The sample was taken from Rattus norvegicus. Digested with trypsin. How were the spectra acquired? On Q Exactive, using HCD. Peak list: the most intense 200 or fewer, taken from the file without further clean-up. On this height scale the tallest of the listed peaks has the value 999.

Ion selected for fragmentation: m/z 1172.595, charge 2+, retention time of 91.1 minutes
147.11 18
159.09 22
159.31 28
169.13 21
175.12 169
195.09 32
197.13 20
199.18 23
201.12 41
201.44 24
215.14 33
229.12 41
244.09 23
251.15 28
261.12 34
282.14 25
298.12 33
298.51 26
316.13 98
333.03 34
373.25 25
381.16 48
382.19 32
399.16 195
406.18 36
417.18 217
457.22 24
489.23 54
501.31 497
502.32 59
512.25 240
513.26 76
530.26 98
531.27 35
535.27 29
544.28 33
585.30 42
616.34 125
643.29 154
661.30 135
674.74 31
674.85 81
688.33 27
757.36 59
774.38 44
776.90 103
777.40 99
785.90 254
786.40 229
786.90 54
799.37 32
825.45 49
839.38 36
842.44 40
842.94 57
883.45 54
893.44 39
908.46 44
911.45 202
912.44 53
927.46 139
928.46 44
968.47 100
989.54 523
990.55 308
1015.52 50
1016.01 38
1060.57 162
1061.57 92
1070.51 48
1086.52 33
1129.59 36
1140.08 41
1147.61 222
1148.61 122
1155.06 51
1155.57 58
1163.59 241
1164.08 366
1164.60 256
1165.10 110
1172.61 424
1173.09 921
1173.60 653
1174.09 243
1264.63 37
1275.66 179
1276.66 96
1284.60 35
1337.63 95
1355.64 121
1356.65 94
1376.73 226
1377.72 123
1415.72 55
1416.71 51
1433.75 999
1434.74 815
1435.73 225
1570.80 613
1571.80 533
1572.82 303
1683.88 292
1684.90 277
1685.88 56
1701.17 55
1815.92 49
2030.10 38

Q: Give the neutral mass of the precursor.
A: Result 2343.175 Da; calc: (m/z − 1.00728) × 2.

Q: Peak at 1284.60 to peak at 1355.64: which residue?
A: The gap comes to 71.04. The residue that fits is alanine (A), residue mass 71.04.

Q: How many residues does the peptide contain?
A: Its length is 20 residues.

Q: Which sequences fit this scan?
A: EWTLMLHGTQSAPYIDQVVR
Confidence in the match: 0.99

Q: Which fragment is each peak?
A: 159.09 immonium W, 175.12 y1, 195.09 internal-HG, 197.13 internal-TL-H2O, 201.12 internal-ID-CO, 215.14 internal-TL, 229.12 internal-ID, 244.09 internal-DQ, 251.15 internal-LH, 261.12 internal-PY, 298.12 b2-H2O, 316.13 b2, 373.25 y3, 382.19 internal-MLH, 399.16 b3-H2O, 417.18 b3, 489.23 internal-PYID, 501.31 y4, 502.32 y4 M+1, 512.25 b4-H2O, 513.26 b4-H2O M+1, 530.26 b4, 531.27 b4 M+1, 616.34 y5, 643.29 b5-H2O, 661.30 b5, 774.38 b6, 776.90 y14-H2O 2+, 777.40 y14-H2O 2+ M+1, 785.90 y14 2+, 786.40 y14 2+ M+1, 786.90 y14 2+ M+2, 799.37 b14-H2O 2+, 842.44 y15 2+, 842.94 y15 2+ M+1, 883.45 a7, 893.44 b7-H2O, 911.45 b7, 912.44 b7 M+1, 968.47 b8, 989.54 y8, 990.55 y8 M+1, 1060.57 y9, 1061.57 y9 M+1, 1129.59 y10-H2O, 1147.61 y10, 1148.61 y10 M+1, 1163.59 precursor-H2O 2+, 1275.66 y11, 1276.66 y11 M+1, 1284.60 b11, 1337.63 b12-H2O, 1355.64 b12, 1356.65 b12 M+1, 1376.73 y12, 1377.72 y12 M+1, 1415.72 y13-H2O, 1433.75 y13, 1434.74 y13 M+1, 1435.73 y13 M+2, 1570.80 y14, 1571.80 y14 M+1, 1683.88 y15, 1684.90 y15 M+1

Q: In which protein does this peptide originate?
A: Neuroendocrine convertase 2 (Pcsk2, P28841), residues 585 to 604.